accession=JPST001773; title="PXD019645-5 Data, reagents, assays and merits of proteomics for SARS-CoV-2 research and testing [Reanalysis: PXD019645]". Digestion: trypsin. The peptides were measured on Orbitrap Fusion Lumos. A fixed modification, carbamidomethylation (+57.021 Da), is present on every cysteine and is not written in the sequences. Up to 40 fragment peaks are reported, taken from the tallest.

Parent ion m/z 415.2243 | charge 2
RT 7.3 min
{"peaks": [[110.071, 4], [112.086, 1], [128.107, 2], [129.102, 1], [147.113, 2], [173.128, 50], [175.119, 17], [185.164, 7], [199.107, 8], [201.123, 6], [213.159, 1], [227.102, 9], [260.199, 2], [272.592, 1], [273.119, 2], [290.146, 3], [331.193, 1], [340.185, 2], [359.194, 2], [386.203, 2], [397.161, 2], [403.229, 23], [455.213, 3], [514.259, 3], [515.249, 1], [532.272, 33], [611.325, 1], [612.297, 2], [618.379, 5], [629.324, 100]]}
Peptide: SLPELDR
How sure: 0.98
Modifications: none
Calculated mass: 828.4341 Da
Precursor mass error: -0.1 ppm
Cleavages seen: 5 of 6
Peak labels:
175.119	y1
290.146	y2
403.229	y3
532.272	y4
629.324	y5
201.123	b2
273.119	y2-NH3
386.203	y3-NH3
514.259	y4-H2O
515.249	y4-NH3
612.297	y5-NH3
173.128	a2
199.107	internal PE-CO
227.102	internal PE
340.185	internal LPE
455.213	internal PELD
112.086	Imm-R-NH3